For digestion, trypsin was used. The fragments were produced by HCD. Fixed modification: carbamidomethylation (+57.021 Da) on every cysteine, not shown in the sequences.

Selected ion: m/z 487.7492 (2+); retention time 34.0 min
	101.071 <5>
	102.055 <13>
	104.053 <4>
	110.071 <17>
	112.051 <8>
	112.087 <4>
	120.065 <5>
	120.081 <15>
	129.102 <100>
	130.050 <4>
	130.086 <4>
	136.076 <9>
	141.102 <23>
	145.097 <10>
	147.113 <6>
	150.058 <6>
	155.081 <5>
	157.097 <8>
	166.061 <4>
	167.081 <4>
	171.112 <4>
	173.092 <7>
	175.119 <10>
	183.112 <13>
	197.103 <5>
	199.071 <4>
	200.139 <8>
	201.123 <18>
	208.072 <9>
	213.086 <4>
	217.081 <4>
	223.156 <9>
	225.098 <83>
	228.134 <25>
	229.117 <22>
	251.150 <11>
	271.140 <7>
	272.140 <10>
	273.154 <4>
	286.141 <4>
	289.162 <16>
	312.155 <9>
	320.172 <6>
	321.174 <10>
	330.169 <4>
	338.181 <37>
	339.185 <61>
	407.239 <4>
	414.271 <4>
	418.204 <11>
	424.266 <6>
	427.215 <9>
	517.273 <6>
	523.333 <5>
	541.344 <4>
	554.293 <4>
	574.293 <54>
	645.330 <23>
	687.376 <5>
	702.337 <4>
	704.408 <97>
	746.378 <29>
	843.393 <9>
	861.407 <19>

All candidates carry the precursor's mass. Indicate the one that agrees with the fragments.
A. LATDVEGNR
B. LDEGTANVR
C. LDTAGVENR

(C)
How many b and y ions match? 4 for A, 4 for B and 10 for C.

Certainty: 99%
Fragment ions: y5 at 574.293, y7 at 746.378, internal-AGV at 228.134, y6 at 645.330, b2 at 229.117, y8 at 861.407, a2 at 201.123, y2 at 289.162, E immonium at 102.055, y3 at 418.204, y1 at 175.119, b3-H2O at 312.155, y8-H2O at 843.393, y4 at 517.273, b3 at 330.169, R-NH3 immonium at 112.087, internal-GVE at 286.141